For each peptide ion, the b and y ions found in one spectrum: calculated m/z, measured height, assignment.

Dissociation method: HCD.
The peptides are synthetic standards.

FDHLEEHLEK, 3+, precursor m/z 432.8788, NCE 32
- 147.113 (1.00) <y1>
- 263.103 (0.25) <b2>
- 263.653 (0.30) <y4++>
- 276.155 (0.57) <y2>
- 328.174 (0.11) <y5++>
- 389.239 (0.79) <y3>
- 392.695 (0.07) <y6++>
- 400.162 (0.43) <b3>
- 449.237 (0.31) <y7++>
- 454.698 (0.37) <b7++>
- 511.241 (0.14) <b8++>
- 513.246 (0.13) <b4>
- 517.767 (0.78) <y8++>
- 526.298 (0.46) <y4>
- 575.280 (0.27) <y9++>
- 642.288 (0.14) <b5>
- 655.341 (0.44) <y5>
- 771.331 (0.22) <b6>
- 784.384 (0.75) <y6>
- 897.468 (0.82) <y7>
- 908.390 (0.16) <b7>
- 1021.474 (0.04) <b8>

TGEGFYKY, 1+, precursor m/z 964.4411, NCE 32
- 159.076 (0.21) <b2>
- 288.119 (0.24) <b3>
- 310.176 (1.00) <y2>
- 345.140 (0.59) <b4>
- 473.239 (0.59) <y3>
- 492.209 (0.55) <b5>
- 620.308 (0.11) <y4>
- 655.272 (0.31) <b6>
- 677.329 (0.27) <y5>
- 783.367 (0.18) <b7>
- 806.372 (0.12) <y6>
- 863.393 (0.10) <y7>

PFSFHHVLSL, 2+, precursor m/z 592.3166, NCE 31
- 110.071 (0.43) <immonium H>
- 132.102 (0.23) <y1>
- 219.134 (0.61) <y2>
- 245.128 (0.38) <b2>
- 332.160 (0.15) <b3>
- 332.218 (0.09) <y3>
- 377.177 (1.00) <b6++>
- 426.711 (0.65) <b7++>
- 483.253 (0.25) <b8++>
- 526.769 (0.09) <b9++>
- 568.345 (0.18) <y5>
- 616.288 (0.37) <b5>
- 753.347 (0.58) <b6>
- 852.415 (0.30) <b7>
- 939.505 (0.30) <y8>
- 965.499 (0.14) <b8>
- 1086.573 (0.10) <y9>

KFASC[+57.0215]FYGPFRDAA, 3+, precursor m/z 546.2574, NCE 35
- 161.092 (0.01) <y2>
- 276.171 (0.02) <b2>
- 338.674 (0.34) <y6++>
- 347.208 (0.04) <b3>
- 367.185 (0.05) <y7++>
- 432.220 (0.09) <y4>
- 434.240 (0.04) <b4>
- 579.289 (0.26) <y5>
- 594.270 (0.35) <b5>
- 676.341 (0.56) <y6>
- 733.363 (1.00) <y7>
- 738.840 (0.02) <b12++>
- 741.339 (0.39) <b6>
- 896.426 (0.21) <y8>
- 904.402 (0.02) <b7>
- 961.424 (0.01) <b8>
- 1043.495 (0.02) <y9>

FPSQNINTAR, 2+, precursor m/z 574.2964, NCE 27
- 175.119 (0.04) <y1>
- 245.128 (0.12) <b2>
- 246.156 (0.02) <y2>
- 332.160 (0.04) <b3>
- 347.204 (0.03) <y3>
- 408.720 (0.02) <y7++>
- 452.236 (0.05) <y8++>
- 460.219 (0.02) <b4>
- 461.247 (0.14) <y4>
- 500.762 (1.00) <y9++>
- 687.346 (0.02) <b6>
- 688.374 (0.20) <y6>
- 816.432 (0.10) <y7>
- 903.464 (0.47) <y8>
- 1000.517 (0.07) <y9>

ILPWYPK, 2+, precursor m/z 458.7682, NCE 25
- 147.113 (0.03) <y1>
- 227.175 (0.26) <b2>
- 244.166 (0.08) <y2>
- 345.684 (0.77) <y5++>
- 402.226 (0.03) <y6++>
- 407.229 (0.10) <y3>
- 593.308 (0.04) <y4>
- 690.361 (1.00) <y5>
- 803.445 (0.04) <y6>